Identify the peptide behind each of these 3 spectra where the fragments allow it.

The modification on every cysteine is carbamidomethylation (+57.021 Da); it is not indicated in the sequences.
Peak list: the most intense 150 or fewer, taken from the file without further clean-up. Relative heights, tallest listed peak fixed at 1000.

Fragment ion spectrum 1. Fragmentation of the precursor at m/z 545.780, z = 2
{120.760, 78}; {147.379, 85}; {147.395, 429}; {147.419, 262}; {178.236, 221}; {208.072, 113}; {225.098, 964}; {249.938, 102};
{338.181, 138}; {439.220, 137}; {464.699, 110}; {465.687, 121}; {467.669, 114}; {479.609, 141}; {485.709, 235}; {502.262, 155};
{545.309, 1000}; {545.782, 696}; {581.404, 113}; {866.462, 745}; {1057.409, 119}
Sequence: SHLQSVYEK (moderate)
Measured neutral mass: 1089.545 Da
Matched peaks: b2 = 225.098, b3 = 338.181, y3 = 439.220, y8++ = 502.262, precursor++ = 545.782, y7 = 866.462

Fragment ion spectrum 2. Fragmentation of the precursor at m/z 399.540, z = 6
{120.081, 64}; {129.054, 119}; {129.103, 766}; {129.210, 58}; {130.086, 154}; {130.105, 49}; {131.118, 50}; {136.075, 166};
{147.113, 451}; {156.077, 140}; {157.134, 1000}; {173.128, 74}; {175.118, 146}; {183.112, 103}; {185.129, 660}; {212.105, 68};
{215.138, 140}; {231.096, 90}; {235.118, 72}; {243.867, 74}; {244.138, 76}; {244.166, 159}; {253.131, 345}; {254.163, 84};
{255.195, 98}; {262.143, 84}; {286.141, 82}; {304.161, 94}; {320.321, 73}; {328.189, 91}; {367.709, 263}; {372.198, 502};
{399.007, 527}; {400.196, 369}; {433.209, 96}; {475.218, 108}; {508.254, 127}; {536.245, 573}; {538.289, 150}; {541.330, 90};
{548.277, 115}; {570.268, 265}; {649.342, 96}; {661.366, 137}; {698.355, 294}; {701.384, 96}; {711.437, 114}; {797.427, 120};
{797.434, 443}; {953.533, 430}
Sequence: no peptide assigned
Measured neutral mass: 2391.196 Da

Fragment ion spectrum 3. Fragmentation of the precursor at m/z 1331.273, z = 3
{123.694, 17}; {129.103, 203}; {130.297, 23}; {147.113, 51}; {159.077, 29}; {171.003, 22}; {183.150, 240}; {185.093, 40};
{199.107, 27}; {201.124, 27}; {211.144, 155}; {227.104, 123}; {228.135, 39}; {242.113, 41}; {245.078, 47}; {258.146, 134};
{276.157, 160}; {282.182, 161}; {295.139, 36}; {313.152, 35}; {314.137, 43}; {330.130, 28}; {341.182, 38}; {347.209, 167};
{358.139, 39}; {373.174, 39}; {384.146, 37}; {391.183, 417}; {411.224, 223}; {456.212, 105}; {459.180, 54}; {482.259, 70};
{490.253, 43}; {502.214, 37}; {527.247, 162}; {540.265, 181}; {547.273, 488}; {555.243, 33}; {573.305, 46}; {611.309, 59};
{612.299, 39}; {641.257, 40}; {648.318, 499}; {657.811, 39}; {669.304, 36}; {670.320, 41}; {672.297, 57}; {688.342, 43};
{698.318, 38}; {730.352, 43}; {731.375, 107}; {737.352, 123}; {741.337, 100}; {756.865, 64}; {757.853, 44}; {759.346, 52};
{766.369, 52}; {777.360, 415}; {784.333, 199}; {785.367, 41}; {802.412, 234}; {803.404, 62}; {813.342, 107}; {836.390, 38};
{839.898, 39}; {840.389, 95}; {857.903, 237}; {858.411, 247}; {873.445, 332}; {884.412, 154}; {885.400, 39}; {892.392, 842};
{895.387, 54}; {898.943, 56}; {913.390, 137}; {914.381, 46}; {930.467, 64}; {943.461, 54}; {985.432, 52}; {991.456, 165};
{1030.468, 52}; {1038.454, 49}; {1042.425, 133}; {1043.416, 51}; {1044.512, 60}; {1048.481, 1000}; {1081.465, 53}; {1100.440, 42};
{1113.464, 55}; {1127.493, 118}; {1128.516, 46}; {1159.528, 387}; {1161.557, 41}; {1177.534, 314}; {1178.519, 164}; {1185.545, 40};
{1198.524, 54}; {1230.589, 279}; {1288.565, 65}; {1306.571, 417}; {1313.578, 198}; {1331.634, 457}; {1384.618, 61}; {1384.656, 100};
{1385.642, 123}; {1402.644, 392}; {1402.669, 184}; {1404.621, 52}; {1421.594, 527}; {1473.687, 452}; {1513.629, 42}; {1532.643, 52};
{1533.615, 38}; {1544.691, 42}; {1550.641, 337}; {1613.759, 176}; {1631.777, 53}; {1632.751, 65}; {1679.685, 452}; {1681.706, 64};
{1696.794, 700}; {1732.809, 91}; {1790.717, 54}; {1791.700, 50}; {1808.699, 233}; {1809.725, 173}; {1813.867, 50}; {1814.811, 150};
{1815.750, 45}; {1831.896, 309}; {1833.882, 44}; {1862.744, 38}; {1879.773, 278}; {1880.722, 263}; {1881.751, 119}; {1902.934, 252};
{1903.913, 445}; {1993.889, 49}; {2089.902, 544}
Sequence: FKAPESAAAGNDATAAGTTVAPIAEEEDEEGVDETGVDEK (very strong)
Modifications: none; Formula: C166H259N43O71; From protein: Nascent polypeptide-associated complex subunit alpha (LOC113504156, A0A7E5WMY8); Protein positions: 136-175; Measured neutral mass: 3990.797 Da
Matched peaks: y1-H2O = 129.103, y1 = 147.113, int. SA = 159.077, int. PI-CO = 183.150, int. PE-CO = 199.107, int. TV = 201.124, int. PI = 211.144, int. PE = 227.104, int. ED = 245.078, y2-H2O = 258.146, y2 = 276.157, int. API = 282.182, int. PES = 314.137, int. AEE = 330.130, b3 = 347.209, int. AGND = 358.139, y3-H2O = 373.174, y3 = 391.183, int. PIAE = 411.224, int. PESAA = 456.212, y4 = 490.253, int. PESAAA = 527.247, int. PIAEE = 540.265, y5 = 547.273, b5 = 573.305, y6 = 648.318, b14-NH3++ = 657.811, b7 = 731.375, b16++ = 737.352, b17-H2O++ = 756.865, y7-H2O = 759.346, y7 = 777.360, b8 = 802.412, b19-H2O++ = 857.903, b19-H2O++ isotope = 858.411, b9 = 873.445, y8 = 892.392, b10 = 930.467, b21-NH3++ = 943.461, y9 = 991.456, y10-H2O = 1030.468, b11 = 1044.512, y10 = 1048.481, b12 = 1159.528, y11 = 1177.534, b13 = 1230.589, y12-H2O = 1288.565, y12 = 1306.571, b15-H2O = 1384.656, b15-NH3 = 1385.642, b15 = 1402.669, y13 = 1421.594, b16 = 1473.687, y14-H2O = 1532.643, y14-NH3 = 1533.615, y14 = 1550.641, b18-H2O = 1613.759, b18 = 1631.777, y15 = 1679.685, b19 = 1732.809, y16-H2O = 1790.717, y16 = 1808.699, b20-H2O = 1813.867, y37-NH3++ = 1814.811, b20 = 1831.896, y17-NH3 = 1862.744, y17 = 1879.773, b21 = 1902.934, y19 = 2089.902

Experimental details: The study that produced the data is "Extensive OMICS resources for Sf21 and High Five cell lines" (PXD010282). Species in the dataset: Spodoptera frugiperda and Trichoplusia ni. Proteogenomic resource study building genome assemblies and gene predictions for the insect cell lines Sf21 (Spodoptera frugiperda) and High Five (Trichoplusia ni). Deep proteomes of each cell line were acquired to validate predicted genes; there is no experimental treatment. The digestion used trypsin. The software merged each recognised isotope cluster into one peak at charge 1.